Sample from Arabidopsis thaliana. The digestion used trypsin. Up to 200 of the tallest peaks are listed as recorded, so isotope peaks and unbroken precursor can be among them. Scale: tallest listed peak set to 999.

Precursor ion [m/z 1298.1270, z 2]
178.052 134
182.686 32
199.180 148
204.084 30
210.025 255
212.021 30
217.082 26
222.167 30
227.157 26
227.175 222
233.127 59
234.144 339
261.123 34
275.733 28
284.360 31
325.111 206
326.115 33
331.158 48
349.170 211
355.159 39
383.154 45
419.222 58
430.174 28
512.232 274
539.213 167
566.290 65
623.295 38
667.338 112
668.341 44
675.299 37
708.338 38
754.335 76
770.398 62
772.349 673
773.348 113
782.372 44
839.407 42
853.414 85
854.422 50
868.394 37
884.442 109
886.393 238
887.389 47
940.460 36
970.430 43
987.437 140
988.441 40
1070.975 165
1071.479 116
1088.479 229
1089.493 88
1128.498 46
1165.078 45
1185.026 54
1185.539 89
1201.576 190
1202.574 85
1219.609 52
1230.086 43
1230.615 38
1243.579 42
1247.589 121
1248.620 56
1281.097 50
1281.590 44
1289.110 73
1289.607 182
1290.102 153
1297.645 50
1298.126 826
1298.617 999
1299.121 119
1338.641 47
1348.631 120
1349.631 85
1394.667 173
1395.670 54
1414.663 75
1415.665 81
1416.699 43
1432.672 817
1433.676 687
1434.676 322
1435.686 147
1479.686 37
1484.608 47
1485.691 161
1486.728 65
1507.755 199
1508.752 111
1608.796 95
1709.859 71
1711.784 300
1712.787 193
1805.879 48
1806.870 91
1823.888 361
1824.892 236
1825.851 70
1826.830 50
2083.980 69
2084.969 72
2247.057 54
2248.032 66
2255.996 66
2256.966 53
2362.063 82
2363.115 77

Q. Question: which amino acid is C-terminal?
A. K = lysine.

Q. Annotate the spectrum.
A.
199.180 a2
227.175 b2
233.127 internal PY-CO
234.144 y2
261.123 internal PY
331.158 y3-H2O
349.170 y3
512.232 y4
539.213 internal PYYD
675.299 y5
754.335 y6-H2O
770.398 b7
772.349 y6
773.348 y6 iso1
868.394 y7-H2O
884.442 b8
886.393 y7
887.389 y7 iso1
970.430 y16(2+)
987.437 y8
988.441 y8 iso1
1070.975 y18(2+)
1071.479 y18(2+) iso1
1088.479 y9
1128.498 y19(2+)
1185.026 y20(2+)
1201.576 y10
1202.574 y10 iso1
1247.589 b11
1289.110 p-H2O(2+)
1289.607 p-NH3(2+)
1290.102 p-NH3(2+) iso1
1348.631 y11
1349.631 y11 iso1
1394.667 b12
1395.670 b12 iso1
1485.691 y12
1507.755 b13
1508.752 b13 iso1
1608.796 b14
1709.859 b15
1711.784 y14
1712.787 y14 iso1
1805.879 b16-H2O
1806.870 b16-NH3
1823.888 b16
1824.892 b16 iso1
1825.851 y15
2083.980 b18
2084.969 b18 iso1
2247.057 b19
2255.996 y19
2362.063 b20

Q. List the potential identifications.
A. IIIDSNNNPEHFLTTNPYYDSK
Certainty: high

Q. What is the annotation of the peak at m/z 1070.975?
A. m/z 1070.975 is due to y18(2+), that is, the last 18 residues (SNNNPEHFLTTNPYYDSK), charge 2+.